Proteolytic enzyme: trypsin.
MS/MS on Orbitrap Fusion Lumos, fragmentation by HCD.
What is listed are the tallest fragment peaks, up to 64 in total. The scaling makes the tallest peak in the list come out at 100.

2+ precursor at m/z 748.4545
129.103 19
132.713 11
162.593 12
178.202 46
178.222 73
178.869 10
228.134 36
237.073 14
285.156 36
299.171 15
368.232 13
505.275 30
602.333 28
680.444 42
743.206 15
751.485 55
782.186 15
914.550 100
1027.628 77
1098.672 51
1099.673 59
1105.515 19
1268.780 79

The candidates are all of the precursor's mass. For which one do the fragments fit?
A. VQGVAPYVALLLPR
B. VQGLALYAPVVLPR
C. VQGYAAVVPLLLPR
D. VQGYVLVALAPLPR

Best fit: B
For the b and y ions, the match counts are 3 for A, 8 for B, 3 for C and 3 for D.

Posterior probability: 0.99
Assignments: 680.44 y6, 751.49 y7, 914.55 y8, 1027.63 y9, 1098.67 y10, 1268.78 y12, 228.13 b2, 285.16 b3, 368.23 y3-17, 299.17 int QGL, 1099.67 y10 isotope